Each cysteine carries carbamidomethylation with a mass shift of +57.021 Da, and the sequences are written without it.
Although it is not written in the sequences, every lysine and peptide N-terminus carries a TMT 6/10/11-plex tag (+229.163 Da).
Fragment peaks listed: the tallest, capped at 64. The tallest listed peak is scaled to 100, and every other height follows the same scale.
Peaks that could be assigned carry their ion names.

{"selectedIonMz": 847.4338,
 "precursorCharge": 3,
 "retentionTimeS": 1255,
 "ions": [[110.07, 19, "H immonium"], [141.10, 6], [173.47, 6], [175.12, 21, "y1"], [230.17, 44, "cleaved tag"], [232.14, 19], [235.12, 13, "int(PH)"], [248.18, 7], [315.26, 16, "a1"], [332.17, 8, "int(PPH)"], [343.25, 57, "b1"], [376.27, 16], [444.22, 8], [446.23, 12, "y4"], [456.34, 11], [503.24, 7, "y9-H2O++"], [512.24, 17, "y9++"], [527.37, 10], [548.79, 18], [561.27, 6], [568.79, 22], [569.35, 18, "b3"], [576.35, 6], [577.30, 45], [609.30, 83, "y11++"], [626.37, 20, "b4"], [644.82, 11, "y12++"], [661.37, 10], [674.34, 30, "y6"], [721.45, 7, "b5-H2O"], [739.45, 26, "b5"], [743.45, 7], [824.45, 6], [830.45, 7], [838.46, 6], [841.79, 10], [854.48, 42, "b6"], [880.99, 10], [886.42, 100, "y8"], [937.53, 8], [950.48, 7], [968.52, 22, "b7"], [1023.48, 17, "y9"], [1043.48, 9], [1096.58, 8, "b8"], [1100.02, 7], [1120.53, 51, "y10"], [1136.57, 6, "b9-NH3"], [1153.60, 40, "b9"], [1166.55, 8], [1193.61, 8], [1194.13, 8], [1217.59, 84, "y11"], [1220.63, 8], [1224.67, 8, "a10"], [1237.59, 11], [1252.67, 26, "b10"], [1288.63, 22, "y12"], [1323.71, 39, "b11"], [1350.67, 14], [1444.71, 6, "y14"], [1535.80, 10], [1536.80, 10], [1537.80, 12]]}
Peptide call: LPEGLDNQGVAPPHPDVEGVDR
Confidence: 0.99
Other possibilities: nothing close
Mods: only the fixed ones
Formula: C107[13C]4H175N30[15N]O37
Calculated mass: 2539.2870 Da
Precursor error: -2.9 ppm
Matched intensity: 71%
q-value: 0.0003
Residues whose order the peaks leave open: P2-E3, P15-D16, V17-E18, G19-D21

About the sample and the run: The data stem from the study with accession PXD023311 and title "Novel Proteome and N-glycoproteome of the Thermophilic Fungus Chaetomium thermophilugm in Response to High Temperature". The sample material stems from Thermochaetoides thermophila. The digestion used trypsin. The instrument in this experiment was Q Exactive Plus; ions were fragmented by HCD.